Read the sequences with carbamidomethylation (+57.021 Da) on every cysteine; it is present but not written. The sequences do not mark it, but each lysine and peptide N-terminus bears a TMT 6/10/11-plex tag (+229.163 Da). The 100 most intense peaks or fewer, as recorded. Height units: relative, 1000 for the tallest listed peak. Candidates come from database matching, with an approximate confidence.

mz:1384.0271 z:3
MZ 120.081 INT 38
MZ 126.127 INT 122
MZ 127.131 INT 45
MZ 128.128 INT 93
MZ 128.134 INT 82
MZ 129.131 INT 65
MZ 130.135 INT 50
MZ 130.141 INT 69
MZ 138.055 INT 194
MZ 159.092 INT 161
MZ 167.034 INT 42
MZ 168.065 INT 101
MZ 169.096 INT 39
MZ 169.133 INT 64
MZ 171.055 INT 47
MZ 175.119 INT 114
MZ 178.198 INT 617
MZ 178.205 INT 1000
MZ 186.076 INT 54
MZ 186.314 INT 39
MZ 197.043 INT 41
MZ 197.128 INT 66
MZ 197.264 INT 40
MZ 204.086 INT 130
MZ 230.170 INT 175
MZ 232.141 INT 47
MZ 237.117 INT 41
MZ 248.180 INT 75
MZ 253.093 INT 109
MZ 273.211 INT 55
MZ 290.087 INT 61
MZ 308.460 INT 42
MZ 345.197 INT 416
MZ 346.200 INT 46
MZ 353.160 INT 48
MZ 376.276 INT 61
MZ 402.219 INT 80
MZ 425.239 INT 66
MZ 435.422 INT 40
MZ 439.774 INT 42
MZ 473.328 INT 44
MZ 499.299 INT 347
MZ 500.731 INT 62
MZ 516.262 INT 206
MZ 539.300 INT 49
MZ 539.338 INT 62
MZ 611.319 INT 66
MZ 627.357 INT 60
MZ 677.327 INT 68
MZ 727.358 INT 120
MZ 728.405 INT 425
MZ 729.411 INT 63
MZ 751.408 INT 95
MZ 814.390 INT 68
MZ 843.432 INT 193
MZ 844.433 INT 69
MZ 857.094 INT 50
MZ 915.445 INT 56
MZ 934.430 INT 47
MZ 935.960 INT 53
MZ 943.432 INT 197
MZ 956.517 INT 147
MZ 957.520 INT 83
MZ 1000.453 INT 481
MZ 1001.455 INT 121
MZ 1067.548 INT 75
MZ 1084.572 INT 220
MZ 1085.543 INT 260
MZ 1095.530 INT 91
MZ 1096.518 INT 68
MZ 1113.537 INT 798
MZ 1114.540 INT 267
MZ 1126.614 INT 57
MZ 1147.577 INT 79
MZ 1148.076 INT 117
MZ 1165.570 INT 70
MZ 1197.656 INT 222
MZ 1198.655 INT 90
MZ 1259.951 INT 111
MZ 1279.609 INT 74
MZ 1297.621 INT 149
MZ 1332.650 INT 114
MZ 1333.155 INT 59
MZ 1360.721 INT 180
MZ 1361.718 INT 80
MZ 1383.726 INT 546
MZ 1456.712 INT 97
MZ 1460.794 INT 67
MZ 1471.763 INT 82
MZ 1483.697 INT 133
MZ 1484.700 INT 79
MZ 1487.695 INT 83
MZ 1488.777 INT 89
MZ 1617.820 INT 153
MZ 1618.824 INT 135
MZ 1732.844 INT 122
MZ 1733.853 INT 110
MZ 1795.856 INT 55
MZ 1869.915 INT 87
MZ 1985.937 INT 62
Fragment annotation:
y(1)	175.119
y(2)	232.141
y(5)	499.299
y(6)	627.357
y(7)	728.405
y(8)	843.432
y(9)	956.517
y(10)	1084.572
y(11)	1197.656
y(12)	1360.721
y(13)	1488.777
y(14)	1617.820
y(15)	1732.844
y(16)	1869.915
y(20)^2+	1147.577
y(23)^2+	1332.650
y(10)-17	1067.548
y(13)-17	1471.763
internal PVLD	425.239
internal PVLDHD	677.327
imm. F	120.081
imm. W	159.092
intact tag	230.170
reporter	126.127
reporter	127.131
reporter	128.128
reporter	128.134
reporter	129.131
reporter	130.135
reporter	130.141
y(7) isotope	729.411
y(8) isotope	844.433
y(9) isotope	957.520
y(20)^2+ isotope	1148.076
y(11) isotope	1198.655
y(23)^2+ isotope	1333.155
y(12) isotope	1361.718
y(14) isotope	1618.824
y(15) isotope	1733.853
Best candidate: FARNGNPNSEGLPSWPVLDHDEQYLQLDTQPAVGR, 0.90
Mods: only the fixed ones
Chemical formula: C180[13C]4H278N51[15N]O58
Precursor error: +2.1 ppm
Explained intensity: 35%
Cleavages seen: 16 of 34
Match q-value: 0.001
From protein: Pyrethroid hydrolase Ces2a (Ces2a, Q8QZR3)
Protein positions: 493-527
Residues whose order the peaks leave open: F1-L12, P13-W15, P16-D19, P31-V33

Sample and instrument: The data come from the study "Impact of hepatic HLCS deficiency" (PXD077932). Organism(s): Mus musculus. Conditions of this sample: run type: fraction series; material: liver; genotype: Hlcs floxed; time: 24 h fasted; tmt mix: eGFP-injected control and iCre-injected Hlcs liver knockout; fraction: 17. Enzyme used for proteolysis: trypsin. Which instrument and fragmentation? Orbitrap Fusion Lumos and HCD.